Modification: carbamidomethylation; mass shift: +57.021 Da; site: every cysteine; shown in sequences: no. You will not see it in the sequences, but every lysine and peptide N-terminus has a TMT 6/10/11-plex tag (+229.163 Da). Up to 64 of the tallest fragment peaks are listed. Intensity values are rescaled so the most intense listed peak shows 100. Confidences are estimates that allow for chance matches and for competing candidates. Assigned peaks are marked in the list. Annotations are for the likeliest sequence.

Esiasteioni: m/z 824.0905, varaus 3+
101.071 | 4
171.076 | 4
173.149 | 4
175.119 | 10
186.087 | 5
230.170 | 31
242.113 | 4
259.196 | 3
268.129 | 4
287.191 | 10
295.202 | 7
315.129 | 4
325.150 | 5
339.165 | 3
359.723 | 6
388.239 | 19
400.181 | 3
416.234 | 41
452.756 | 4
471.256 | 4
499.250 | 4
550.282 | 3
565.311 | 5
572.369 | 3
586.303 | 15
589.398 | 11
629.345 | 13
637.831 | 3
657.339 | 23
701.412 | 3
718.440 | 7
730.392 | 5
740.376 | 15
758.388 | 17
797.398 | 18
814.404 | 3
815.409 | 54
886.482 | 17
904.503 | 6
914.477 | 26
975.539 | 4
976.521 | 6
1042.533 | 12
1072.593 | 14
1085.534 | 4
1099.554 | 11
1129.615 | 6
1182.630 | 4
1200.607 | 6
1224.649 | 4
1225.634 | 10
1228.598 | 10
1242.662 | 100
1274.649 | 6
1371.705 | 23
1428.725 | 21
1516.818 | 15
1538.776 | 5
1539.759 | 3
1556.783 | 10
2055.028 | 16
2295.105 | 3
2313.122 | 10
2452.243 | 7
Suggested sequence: none found
Measured neutral mass: 2469.250 Da

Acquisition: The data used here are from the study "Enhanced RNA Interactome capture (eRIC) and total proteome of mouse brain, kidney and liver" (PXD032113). organism=Mus musculus. The sample: strain: C57BL/6J; genotype: wild type. Enzymatic digestion was performed using trypsin. Which instrument? Orbitrap Fusion Lumos.